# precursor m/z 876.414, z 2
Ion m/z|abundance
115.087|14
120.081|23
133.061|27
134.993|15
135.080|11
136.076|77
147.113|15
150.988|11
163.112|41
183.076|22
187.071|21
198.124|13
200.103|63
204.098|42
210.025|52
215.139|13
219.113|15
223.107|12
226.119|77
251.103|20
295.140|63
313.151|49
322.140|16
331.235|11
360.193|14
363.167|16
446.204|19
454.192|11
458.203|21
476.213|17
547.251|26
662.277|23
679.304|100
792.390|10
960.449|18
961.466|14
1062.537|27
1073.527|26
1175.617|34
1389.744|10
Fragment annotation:
* 133.061 = y(1)
* 204.098 = y(2)
* 454.192 = y(4)
* 679.304 = y(6)
* 792.390 = y(7)
* 219.113 = b(2)
* 960.449 = b(9)
* 1073.527 = b(10)
* 187.071 = y(2)-NH3
* 662.277 = y(6)-NH3
* 295.140 = internal PQS-H2O
* 313.151 = internal PQS
* 322.140 = internal SYA
* 476.213 = internal PQSY
* 547.251 = internal PQSYA
* 120.081 = Imm-F
* 136.076 = Imm-Y
Best hit: FAEDQQGLALPQSYAN (90%)
PTMs: none; Elemental formula: C77H114N20O27; Calculated mass: 1750.8162 Da; Matched intensity: 51%; From protein: Phycobiliprotein ApcE (apcE, P28035); Residues: 250-265; Protein's organism: Synechococcus sp.; Precursor neutral mass: 1750.813 Da; Termini: one end was not made by the enzyme; Order not shown by the fragments: F1-A2, E3-A9, P11-Q12, S13-Y14

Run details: Sampled organism(s): Synechococcus elongatus PCC 7942 = FACHB-805. Recorded for this sample: strain: PCC 7942; material: cells; genotype: sucrose export strain (CscB-SPS); extract: streptavidin-enriched biotinylated proteins; comparison: CikB-APEX2 bait versus parent strain without fusion. The protease used was trypsin. Which instrument? Q Exactive. Fragment peaks have been charge-reduced to 1+ wherever their charge could be determined.